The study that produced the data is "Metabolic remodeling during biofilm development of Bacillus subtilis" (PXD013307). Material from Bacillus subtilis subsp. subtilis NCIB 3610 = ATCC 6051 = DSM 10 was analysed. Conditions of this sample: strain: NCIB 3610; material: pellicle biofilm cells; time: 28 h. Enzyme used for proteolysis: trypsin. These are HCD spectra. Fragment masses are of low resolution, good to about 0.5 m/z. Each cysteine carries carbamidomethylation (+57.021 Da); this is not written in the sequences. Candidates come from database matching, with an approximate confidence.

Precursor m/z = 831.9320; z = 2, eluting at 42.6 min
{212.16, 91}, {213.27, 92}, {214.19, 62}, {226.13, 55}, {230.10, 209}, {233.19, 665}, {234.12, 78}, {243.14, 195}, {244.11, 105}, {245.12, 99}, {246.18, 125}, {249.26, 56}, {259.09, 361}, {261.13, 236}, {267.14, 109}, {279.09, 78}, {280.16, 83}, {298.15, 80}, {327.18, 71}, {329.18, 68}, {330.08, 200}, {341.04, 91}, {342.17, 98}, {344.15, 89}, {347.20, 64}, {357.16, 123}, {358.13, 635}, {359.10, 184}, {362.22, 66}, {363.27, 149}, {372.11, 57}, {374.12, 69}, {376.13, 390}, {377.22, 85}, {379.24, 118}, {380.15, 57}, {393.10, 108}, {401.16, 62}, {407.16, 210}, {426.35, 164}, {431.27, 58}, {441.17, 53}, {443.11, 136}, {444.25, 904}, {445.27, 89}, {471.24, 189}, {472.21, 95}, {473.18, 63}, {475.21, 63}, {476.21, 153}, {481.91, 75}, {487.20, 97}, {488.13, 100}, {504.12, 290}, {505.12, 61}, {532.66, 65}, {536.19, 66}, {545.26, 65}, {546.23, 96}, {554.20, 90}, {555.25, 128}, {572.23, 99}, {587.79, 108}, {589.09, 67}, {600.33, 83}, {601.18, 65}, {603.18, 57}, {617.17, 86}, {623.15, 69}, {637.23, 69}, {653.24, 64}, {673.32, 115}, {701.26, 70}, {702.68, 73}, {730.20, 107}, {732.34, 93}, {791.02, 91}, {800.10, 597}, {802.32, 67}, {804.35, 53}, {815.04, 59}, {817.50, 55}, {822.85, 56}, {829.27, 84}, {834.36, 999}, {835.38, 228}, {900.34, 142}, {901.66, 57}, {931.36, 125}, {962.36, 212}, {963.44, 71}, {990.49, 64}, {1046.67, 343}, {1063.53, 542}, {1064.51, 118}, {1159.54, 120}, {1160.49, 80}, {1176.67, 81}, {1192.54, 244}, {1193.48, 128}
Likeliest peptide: [Gln->pyro-Glu]-QM[Oxidation]VLETKPNFLSTR
Probability correct: 99%
Competing matches: nothing close
Calculated mass: 1661.8447 Da
Error: +2.9 ppm
Bonds covered: 9 of 13
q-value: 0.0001
From protein: Transcription termination factor Rho (rho, Q03222)
Protein's organism: Bacillus subtilis
Stretches of unproven order: Q1-M2, P8-N9, S12-R14
Matched peaks:
* 259.09 = b(2)
* 330.08 = a(3)
* 341.04 = b(3)-17
* 358.13 = b(3)
* 359.10 = b(3) 13C
* 363.27 = y(3)
* 443.11 = a(4)
* 471.24 = b(4)
* 476.21 = y(4)
* 481.91 = y(8)^2
* 572.23 = a(5)
* 600.33 = b(5)
* 623.15 = y(5)
* 673.32 = a(6)
* 701.26 = b(6)
* 822.85 = parent-18^2
* 829.27 = b(7)
* 834.36 = y(7)
* 835.38 = y(7) 13C
* 962.36 = y(8)
* 963.44 = y(8) 13C
* 1063.53 = y(9)
* 1064.51 = y(9) 13C
* 1159.54 = a(10)
* 1192.54 = y(10)
* 1193.48 = y(10) 13C